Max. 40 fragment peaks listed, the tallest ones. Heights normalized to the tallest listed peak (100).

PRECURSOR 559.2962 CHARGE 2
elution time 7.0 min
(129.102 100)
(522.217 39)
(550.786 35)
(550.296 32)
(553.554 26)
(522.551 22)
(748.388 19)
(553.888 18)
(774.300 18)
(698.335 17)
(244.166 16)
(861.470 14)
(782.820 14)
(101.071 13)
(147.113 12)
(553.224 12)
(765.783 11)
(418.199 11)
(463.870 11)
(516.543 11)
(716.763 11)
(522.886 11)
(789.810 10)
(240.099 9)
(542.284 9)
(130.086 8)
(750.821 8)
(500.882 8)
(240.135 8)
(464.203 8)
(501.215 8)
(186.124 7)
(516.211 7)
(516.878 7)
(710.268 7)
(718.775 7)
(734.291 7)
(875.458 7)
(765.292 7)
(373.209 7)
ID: QQLSEEQKK (prob. 90%)
Share of listed intensity explained: 40% | Bonds covered: 3 of 8 | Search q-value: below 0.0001 | Neutral mass: 1116.578 Da | Order not fixed by the main ion series: S4-K8
Fragment matches: 101.071 [a1] | 129.102 [y1-H2O] | 130.086 [y1-NH3] | 147.113 [y1] | 240.099 [b2-NH3] | 550.296 [p-H2O(2+)] | 550.786 [p-NH3(2+)] | 748.388 [y6] | 861.470 [y7]

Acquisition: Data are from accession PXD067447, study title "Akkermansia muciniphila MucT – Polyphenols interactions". The sample originates from Akkermansia muciniphila ATCC BAA-835. Proteins were proteolysed with trypsin. The mass spectrometer used was Orbitrap Exploris 480, with HCD as the fragmentation method.